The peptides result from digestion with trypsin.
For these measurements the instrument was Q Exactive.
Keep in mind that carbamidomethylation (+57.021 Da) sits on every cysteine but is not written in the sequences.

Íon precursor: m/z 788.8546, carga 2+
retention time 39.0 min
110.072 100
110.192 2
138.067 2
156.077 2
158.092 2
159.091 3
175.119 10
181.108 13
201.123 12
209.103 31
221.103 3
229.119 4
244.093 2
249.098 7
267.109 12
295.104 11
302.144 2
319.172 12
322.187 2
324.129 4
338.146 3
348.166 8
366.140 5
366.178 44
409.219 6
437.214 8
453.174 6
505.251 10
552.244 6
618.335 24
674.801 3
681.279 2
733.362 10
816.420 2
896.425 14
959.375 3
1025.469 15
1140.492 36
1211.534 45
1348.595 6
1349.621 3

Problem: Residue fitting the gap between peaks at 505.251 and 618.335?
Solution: Observed difference: 113.084. Matching residue: leucine or isoleucine (L/I). Residue mass: 113.084.

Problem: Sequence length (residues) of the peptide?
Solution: 13 residues.

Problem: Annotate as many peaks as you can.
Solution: 175.119 [y1 +R] | 319.172 [y3 +GS] | 505.251 [y4 +W] | 618.335 [y5 +L] | 733.362 [y6 +D] | 896.425 [y7 +Y] | 1025.469 [y8 +E] | 1140.492 [y9 +D] | 1211.534 [y10 +A] | 1348.595 [y11 +H] | 674.801 [y11 2+] | 229.119 [b2 +VE] | 366.178 [b3 +H] | 437.214 [b4 +A] | 552.244 [b5 +D] | 681.279 [b6 +E] | 959.375 [b8 +YD] | 158.092 [y1-NH3] | 302.144 [y3-NH3] | 348.166 [b3-H2O] | 201.123 [a2] | 409.219 [a4] | 181.108 [int(HA-CO)] | 209.103 [int(HA)] | 249.098 [int(EH-H2O)] | 267.109 [int(EH)] | 324.129 [int(HAD)] | 338.146 [int(EHA)] | 453.174 [int(EHAD)] | 110.072 [imm H] | 159.091 [imm W]

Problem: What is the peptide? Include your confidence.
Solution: VEHADEYDLWGSR (prob. 99%)

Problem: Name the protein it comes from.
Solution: Ribosomal protein uS12 methylthiotransferase RimO (rimO, P0AEI5), residues 428 to 440.

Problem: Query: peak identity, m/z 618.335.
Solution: The annotation at m/z 618.335 is y5, which stands for the last 5 residues (LWGSR), charge 1+.

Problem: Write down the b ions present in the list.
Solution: b2, b3, b4, b5, b6 and b8.

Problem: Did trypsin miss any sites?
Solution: No.